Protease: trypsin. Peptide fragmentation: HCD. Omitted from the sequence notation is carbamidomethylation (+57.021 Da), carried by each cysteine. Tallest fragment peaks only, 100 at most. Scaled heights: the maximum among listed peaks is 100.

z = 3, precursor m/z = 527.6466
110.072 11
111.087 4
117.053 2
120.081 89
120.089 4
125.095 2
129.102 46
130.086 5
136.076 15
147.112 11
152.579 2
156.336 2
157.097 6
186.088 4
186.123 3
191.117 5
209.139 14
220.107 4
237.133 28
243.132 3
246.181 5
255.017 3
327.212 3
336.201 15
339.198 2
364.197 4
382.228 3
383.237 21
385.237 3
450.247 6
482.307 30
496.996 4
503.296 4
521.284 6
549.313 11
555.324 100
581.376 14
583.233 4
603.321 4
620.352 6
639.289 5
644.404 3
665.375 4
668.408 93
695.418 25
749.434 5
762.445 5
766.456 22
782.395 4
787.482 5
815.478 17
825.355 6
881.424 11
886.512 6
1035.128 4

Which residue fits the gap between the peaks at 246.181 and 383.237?
A difference of 137.056 is observed; it matches histidine (H), residue mass 137.059.

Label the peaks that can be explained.
147.112 -> y1 +K, 246.181 -> y2 +V, 383.237 -> y3 +H, 482.307 -> y4 +V, 581.376 -> y5 +V, 695.418 -> y6 +N, 766.456 -> y7 +A, 327.212 -> b2 +[Acetyl]-RK, 555.324 -> b4 +LD, 668.408 -> b5 +L, 815.478 -> b6 +F, 886.512 -> b7 +A, 129.102 -> y1-H2O, 130.086 -> y1-NH3, 749.434 -> y7-NH3, 787.482 -> a6, 186.088 -> AN internal, 209.139 -> VH-CO internal, 237.133 -> VH internal, 336.201 -> VVH internal, 450.247 -> NVVH internal, 110.072 -> Imm-H, 120.081 -> Imm-F

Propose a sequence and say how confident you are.
[Acetyl]-RKLDLFANVVHVK
Confidence: 99%
Lower-ranked matches: none